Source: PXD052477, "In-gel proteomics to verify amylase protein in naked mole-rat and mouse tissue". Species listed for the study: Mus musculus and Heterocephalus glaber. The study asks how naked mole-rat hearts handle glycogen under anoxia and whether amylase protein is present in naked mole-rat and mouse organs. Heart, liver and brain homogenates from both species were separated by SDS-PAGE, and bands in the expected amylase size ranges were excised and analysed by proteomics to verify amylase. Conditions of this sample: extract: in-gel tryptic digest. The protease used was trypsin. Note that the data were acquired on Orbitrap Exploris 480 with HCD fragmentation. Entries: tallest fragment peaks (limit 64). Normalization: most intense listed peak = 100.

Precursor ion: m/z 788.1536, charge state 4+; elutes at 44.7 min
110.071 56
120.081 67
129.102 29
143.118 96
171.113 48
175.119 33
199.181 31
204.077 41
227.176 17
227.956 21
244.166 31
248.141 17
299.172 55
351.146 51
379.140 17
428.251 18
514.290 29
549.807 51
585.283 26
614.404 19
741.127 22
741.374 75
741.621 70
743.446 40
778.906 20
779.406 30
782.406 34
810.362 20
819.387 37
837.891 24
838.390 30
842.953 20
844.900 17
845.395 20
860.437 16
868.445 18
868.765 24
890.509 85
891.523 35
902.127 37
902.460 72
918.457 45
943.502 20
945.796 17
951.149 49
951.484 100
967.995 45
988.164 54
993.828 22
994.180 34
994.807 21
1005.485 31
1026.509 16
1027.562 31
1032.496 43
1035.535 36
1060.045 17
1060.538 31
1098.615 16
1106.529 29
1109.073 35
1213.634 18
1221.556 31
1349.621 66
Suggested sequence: AVQFTEEKFGQAEKTELDAHFENLLVR, probability 99%
Calculated mass: 3148.5829 Da
Mass error: +0.8 ppm
Explained intensity: 49%
Bond coverage: 16 of 26
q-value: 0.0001
Protein: Endophilin-B2 (Sh3glb2, A0AAX6R0X7)
Protein positions: 19-45
Protein's organism: Heterocephalus glaber
Neutral mass: 3148.585 Da
Matched peaks: y1 = 175.119; y5 = 614.404; y6 = 743.446; y7 = 890.509; y8 = 1027.562; y8 2+ = 514.290; y9 = 1098.615; y9 2+ = 549.807; y10 = 1213.634; y13 2+ = 778.906; y14 2+ = 842.953; y18 2+ = 1035.535; y19 2+ = 1109.073; y20 3+ = 782.406; y22 3+ = 868.445; y23 3+ = 902.127; y24 3+ = 951.149; y25 3+ = 993.828; b2 = 171.113; b3 = 299.172; b18 2+ = 1026.509; a2 = 143.118; immonium H = 110.071; immonium F = 120.081; y13 2+ iso1 = 779.406; y23 3+ iso1 = 902.460; y24 3+ iso1 = 951.484
Probable second peptide in the scan: ILGADTSVDLEETGR (2+, m/z 788.40): b2 = 227.176; y7 = 819.387; y8 = 918.457; y9 = 1005.485; y10 = 1106.529; y11 = 1221.556; y13 = 1349.621